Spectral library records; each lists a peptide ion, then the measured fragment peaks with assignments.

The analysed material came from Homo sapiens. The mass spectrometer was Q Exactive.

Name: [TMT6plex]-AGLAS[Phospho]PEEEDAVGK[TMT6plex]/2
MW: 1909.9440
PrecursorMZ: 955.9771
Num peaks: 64
101.071 3
102.055 8 imm. E
109.029 3
110.072 27
138.055 46
144.066 4
167.082 9
168.066 13
173.150 13
175.119 3
175.157 4
176.160 9
181.061 4
185.092 3
186.076 5
186.153 4
188.159 5
199.071 3
201.123 8
204.086 16
212.103 3
213.087 4
229.119 3
230.170 100 tag ion
231.061 2
241.082 8
248.180 15
273.212 13 a_1
301.207 20 b_1
302.463 2
311.172 3
358.229 21 b_2
376.276 47 y_1
383.120 3
433.297 52 y_2
443.318 19 a_3
447.313 11
471.313 31 b_3
532.365 10 y_3
542.350 20 b_4
559.293 12
561.357 9
603.403 34 y_4
610.367 3
611.314 4
611.370 47 b_5-H3PO4
629.383 4
631.325 11
656.345 3
695.686 8
718.430 10 y_5
837.465 4 b_7-H3PO4
845.471 3
883.410 2
906.989 4 parent-H3PO4++
907.493 9 parent-H3PO4++ isotope
1115.583 3
1202.601 15 y_9
1210.578 11 b_10-H3PO4
1271.633 3 y_10-H3PO4
1342.673 3 y_11-H3PO4
1655.838 2
1656.841 3
1658.857 3
Match probability: 99%

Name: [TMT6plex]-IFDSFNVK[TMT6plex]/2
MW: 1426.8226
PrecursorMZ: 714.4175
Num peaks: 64
101.071 2
102.055 15
110.072 6
115.087 2
120.081 10 imm. F
133.061 1
136.076 10
141.066 2
155.118 3
173.149 5
175.119 11
175.156 3
176.159 6
183.113 3
185.055 4
186.153 4
188.159 6
199.071 2
213.087 3
229.167 3
230.170 100 tag ion
241.082 4
248.180 4
259.094 1
270.144 4
299.138 1
300.083 4
302.465 2
315.259 23 a_1
321.155 3
338.181 3
343.254 23 b_1
358.229 4
376.276 40 y_1
443.318 3
471.313 5
475.345 8 y_2
489.359 3
490.254 1
490.322 5 b_2
501.247 6
505.319 3
558.345 5
600.313 7
605.349 24 b_3
622.413 5
687.386 4
694.526 2
709.444 4
719.392 2
806.426 4
814.408 2
816.428 1
823.487 15 y_5
931.456 2
938.516 3 y_6
953.492 4 b_6
1052.559 2 b_7
1085.583 6 y_7
1198.667 3
1254.686 1
1269.698 5
1270.706 9
1273.706 8
Match probability: 90%
Other possibilities: [TMT6plex]-IFDSNFVK[TMT6plex] - 10%

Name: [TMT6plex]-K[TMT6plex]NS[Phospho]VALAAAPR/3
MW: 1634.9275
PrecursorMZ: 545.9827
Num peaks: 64
110.071 6
112.087 19 imm. R-NH3
115.087 22
116.071 9
120.081 3
139.087 18
140.082 26
141.102 5
156.123 5
157.108 6 y_1-H2O
157.133 4
158.092 23 y_1-NH3
159.133 4
167.082 19
173.149 12
175.119 48 y_1
176.159 5
186.153 4
188.159 4
199.108 4
212.139 13
227.102 4
230.170 100 tag ion
247.196 12
248.180 10
255.145 79 y_2-NH3
256.164 5 int(ALA)
264.134 13
272.172 20 y_2
287.191 4
294.217 3 b_1++
296.124 6
310.191 3
326.182 5 y_3-NH3
337.241 4
343.208 5 y_3
358.228 5
376.275 30
385.750 17 b_3-H3PO4++
394.101 4
394.754 5
414.245 18 y_4
421.286 5
435.284 4 b_4-H3PO4++
457.301 3
470.803 4 b_5-H3PO4++
473.329 32
485.284 28 y_5
487.307 3
505.318 14
536.849 3
562.864 5 b_7-H3PO4++
598.367 23 y_6
602.370 26
669.403 29 y_7
679.387 4
690.917 5
692.924 4
694.480 10
699.426 4
768.472 18 y_8
837.494 13 y_9-H3PO4
951.535 3 y_10-H3PO4
1223.710 4
Match probability: 99%